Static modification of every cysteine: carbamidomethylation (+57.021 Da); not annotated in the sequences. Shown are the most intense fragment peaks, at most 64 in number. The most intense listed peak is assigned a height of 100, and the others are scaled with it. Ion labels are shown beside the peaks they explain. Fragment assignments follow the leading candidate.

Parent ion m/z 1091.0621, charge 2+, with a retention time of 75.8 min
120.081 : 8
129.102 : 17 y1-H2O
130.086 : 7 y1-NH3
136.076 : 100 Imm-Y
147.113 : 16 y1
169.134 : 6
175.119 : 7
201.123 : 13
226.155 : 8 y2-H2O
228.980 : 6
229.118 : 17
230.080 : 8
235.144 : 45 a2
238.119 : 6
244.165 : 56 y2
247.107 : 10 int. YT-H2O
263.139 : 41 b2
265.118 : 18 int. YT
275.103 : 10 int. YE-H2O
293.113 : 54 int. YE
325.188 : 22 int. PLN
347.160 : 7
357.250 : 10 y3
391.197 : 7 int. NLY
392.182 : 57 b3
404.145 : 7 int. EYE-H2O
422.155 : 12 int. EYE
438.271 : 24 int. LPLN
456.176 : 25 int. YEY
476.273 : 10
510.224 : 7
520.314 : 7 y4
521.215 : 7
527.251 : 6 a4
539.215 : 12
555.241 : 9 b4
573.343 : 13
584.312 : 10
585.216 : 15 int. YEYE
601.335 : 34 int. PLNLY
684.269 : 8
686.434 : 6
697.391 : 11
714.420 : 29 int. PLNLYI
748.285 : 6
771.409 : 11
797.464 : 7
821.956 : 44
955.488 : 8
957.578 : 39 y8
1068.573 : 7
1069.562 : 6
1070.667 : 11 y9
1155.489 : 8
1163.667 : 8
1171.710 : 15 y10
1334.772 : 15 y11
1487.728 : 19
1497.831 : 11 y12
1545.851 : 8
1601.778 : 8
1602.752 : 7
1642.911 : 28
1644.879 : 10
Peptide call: VYEYEYYTLPLNLYIPK (confidence 99%)
Molecular formula: C108H153N19O29
Monoisotopic mass: 2180.1082 Da
Error: +0.7 ppm
Matched intensity: 68%
Cleavages seen: 12 of 16
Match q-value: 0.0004
Residues whose order the peaks leave open: V1-Y2, P10-L13

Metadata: Recorded for this sample: organism: Metallosphaera javensis and Candidatus Micrarchaeota ARM-1; material: whole cells; treatment: co-culture with symbiont ARM-1. The protease here was trypsin. Recorded with HCD fragmentation (instrument: Orbitrap Exploris 480).